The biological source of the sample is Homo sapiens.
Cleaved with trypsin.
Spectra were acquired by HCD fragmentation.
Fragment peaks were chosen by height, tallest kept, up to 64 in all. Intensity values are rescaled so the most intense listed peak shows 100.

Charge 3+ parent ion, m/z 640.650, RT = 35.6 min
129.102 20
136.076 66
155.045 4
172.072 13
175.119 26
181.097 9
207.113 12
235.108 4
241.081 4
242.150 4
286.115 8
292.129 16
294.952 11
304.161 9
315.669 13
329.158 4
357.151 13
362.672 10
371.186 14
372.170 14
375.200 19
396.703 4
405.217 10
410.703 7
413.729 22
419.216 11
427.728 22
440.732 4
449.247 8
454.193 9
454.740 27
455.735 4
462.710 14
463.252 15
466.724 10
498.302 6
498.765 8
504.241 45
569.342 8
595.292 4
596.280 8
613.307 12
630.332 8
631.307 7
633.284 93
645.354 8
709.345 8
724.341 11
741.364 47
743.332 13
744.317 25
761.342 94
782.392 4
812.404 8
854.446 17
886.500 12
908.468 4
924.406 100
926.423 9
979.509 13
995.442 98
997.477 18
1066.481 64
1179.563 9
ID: [Acetyl]-QWKQQLAAYQEEAER
Assignment confidence: 0.99
Could also be: -
Calculated mass: 1918.9173 Da | Cleavages seen: 12 of 14 | Stretches of unproven order: Q1-W2, K3-Q4
Labelled peaks: immonium Y = 136.076, y1 = 175.119, int(AY-CO) = 207.113, int(AY) = 235.108, int(QL) = 242.150, int(YQ) = 292.129, y2 = 304.161, a2 = 329.158, b2 = 357.151, b5-NH3^2+ = 362.672, b5^2+ = 371.186, y6-H2O^2+ = 372.170, y3 = 375.200, b6-NH3^2+ = 419.216, b6^2+ = 427.728, y7-NH3^2+ = 454.193, b7-NH3^2+ = 454.740, y7^2+ = 462.710, b7^2+ = 463.252, int(KQQL) = 498.302, b8^2+ = 498.765, y4 = 504.241, b4-H2O = 595.292, b4-NH3 = 596.280, b4 = 613.307, y5 = 633.284, y12-H2O^2+ = 709.345, b5-NH3 = 724.341, b5 = 741.364, y6-H2O = 743.332, y6-NH3 = 744.317, y6 = 761.342, y13^2+ = 782.392, b6 = 854.446, b7-NH3 = 908.468, y7 = 924.406, b8-NH3 = 979.509, y8 = 995.442, y9 = 1066.481, y10 = 1179.563